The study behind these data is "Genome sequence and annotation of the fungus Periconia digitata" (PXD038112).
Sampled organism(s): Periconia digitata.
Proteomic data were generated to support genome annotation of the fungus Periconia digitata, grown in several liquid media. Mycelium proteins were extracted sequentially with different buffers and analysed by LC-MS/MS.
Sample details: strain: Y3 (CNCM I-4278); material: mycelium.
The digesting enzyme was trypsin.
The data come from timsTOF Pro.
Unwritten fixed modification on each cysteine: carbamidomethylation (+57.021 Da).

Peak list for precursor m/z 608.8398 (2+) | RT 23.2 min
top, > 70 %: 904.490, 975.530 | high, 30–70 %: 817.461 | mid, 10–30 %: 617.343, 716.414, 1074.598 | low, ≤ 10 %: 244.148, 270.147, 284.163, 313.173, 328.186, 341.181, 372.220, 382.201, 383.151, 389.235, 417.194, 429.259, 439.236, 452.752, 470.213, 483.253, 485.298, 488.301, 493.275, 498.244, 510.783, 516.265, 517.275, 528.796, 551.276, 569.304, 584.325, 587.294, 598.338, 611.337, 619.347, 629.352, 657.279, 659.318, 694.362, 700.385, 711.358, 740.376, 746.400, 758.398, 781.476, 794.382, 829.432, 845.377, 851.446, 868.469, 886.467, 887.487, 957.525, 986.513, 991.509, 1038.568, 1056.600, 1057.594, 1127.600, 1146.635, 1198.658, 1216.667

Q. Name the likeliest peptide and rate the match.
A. AAVASTVEVLEK
Conf.: almost certain

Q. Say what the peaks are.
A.
  975.530 y9
  904.490 y8
  817.461 y7
  716.414 y6
  1074.598 y10
  617.343 y5
  488.301 y4
  1216.667 p
  957.525 y9-H2O
  483.253 b6-H2O
  389.235 y3
  1056.600 y10-H2O
  711.358 b8-H2O
  452.752 y8²⁺
  528.796 y10-H2O²⁺
  417.194 int. STVE
  886.467 y8-H2O
  382.201 b5-H2O
  328.186 int. VEV

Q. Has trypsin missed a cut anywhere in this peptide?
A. None were missed.

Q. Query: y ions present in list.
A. y3, y4, y5, y6, y7, y8, y9 and y10.